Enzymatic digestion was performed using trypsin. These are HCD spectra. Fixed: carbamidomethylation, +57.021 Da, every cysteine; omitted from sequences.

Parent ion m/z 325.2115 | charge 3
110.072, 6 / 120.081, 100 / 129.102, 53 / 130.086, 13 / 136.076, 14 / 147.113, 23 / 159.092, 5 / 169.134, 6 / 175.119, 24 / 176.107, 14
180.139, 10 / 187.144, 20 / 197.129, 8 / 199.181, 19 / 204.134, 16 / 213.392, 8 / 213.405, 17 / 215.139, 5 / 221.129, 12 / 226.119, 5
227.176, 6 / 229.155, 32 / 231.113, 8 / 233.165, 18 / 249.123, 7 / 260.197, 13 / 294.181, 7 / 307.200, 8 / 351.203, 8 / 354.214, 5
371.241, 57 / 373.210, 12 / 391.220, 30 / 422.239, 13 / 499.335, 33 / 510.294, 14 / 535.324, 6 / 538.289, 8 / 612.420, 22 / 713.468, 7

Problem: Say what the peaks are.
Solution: [(120.081, "Imm-F"), (175.119, "y1"), (233.165, "a2"), (354.214, "y3-NH3"), (371.241, "y3"), (499.335, "y4"), (612.420, "y5"), (713.468, "y6")]

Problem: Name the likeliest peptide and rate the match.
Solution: IFTLKPVR
Confidence in the match: confident

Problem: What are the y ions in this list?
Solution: y1, y3, y4, y5 and y6.

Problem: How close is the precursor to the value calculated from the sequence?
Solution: Calculated m/z: 325.2113; error: +0.6 ppm.